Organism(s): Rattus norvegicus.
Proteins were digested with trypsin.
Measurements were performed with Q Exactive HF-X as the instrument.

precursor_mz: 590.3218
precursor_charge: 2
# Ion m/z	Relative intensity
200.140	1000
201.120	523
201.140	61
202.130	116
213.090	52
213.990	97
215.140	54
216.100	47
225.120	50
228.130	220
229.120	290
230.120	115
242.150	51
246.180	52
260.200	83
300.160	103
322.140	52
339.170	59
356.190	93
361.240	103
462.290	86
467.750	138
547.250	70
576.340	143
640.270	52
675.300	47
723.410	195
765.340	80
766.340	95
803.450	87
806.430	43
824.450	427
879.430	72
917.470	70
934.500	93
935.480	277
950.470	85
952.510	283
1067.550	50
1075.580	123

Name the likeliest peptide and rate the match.
* NLQTFNTTLK (prob. 99%)

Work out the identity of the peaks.
200.140 a2; 824.450 y7; 952.510 y8; 935.480 y8-NH3; 228.130 b2; 723.410 y6; 576.340 y5; 467.750 y8-H2O^2; 361.240 y3; 356.190 b3; 934.500 y8-H2O; 462.290 y4; 260.200 y2; 339.170 b3-NH3; 215.140 internal TL; 242.150 internal LQ; 806.430 y7-H2O

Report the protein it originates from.
Small ribosomal subunit protein mS39 (Ptcd3, A0A8I6ANU2), residues 354 to 363; the same sequence is also encoded elsewhere (other genes: 1).

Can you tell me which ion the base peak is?
At m/z 200.140: a2, corresponding to the first 2 residues (NL), charge 1+, minus CO.

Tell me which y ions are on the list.
y2, y3, y4, y5, y6, y7 and y8.